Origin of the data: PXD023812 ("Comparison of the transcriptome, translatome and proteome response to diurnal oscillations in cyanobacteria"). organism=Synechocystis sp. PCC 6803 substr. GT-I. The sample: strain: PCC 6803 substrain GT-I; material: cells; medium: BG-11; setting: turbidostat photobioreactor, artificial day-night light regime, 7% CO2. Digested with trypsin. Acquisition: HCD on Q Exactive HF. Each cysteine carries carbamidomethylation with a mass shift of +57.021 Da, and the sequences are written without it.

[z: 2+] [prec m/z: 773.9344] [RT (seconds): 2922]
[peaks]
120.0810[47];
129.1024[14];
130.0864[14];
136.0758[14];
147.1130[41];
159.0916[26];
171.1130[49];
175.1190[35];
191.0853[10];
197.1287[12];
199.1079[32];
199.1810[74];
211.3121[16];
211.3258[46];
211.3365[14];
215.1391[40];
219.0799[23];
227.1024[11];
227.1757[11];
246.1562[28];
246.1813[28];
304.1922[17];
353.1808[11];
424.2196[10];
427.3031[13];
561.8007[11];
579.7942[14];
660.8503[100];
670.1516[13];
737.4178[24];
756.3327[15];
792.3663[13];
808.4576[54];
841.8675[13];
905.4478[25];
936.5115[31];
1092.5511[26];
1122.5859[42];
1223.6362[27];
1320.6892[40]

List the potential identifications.
LIPTWQAQSYIVK
Match confidence: secure

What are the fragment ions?
129.1024	y1-H2O
130.0864	y1-NH3
136.0758	imm. Y
147.1130	y1
159.0916	imm. W
171.1130	internal-PT-CO
199.1079	internal-PT
199.1810	a2
227.1757	b2
246.1813	y2
561.8007	y9++
660.8503	y11++
737.4178	y6
808.4576	y7
936.5115	y8
1122.5859	y9
1223.6362	y10
1320.6892	y11